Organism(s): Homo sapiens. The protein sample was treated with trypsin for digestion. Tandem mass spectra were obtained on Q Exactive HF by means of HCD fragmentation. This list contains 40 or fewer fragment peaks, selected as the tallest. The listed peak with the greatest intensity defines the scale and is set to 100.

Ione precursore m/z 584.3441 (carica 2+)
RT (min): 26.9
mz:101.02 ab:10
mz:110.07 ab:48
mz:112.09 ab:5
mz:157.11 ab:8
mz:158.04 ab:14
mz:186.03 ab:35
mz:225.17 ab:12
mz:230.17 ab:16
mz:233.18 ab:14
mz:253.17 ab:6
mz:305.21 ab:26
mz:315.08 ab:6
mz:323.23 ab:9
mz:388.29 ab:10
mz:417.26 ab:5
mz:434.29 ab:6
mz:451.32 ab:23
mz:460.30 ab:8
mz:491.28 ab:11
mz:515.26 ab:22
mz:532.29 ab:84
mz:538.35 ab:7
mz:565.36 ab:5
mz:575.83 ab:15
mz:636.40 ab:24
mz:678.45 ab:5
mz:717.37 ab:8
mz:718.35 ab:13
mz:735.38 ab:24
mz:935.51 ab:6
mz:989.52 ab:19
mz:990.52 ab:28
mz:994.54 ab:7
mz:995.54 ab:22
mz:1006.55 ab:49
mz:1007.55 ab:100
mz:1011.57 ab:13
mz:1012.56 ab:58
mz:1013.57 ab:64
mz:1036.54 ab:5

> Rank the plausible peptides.
RLFDANK[TMTpro]
Confidence in the match: confident

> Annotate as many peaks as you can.
y1 at 451.32; y2 at 565.36; y3 at 636.40; b3 at 417.26; b4 at 532.29; b6 at 717.37; y1-NH3 at 434.29; b2-NH3 at 253.17; b4-NH3 at 515.26; parent-NH3^2 at 575.83; Imm-R-NH3 at 112.09; whole tag at 305.21

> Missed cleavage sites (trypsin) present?
It contains 1, located after R1.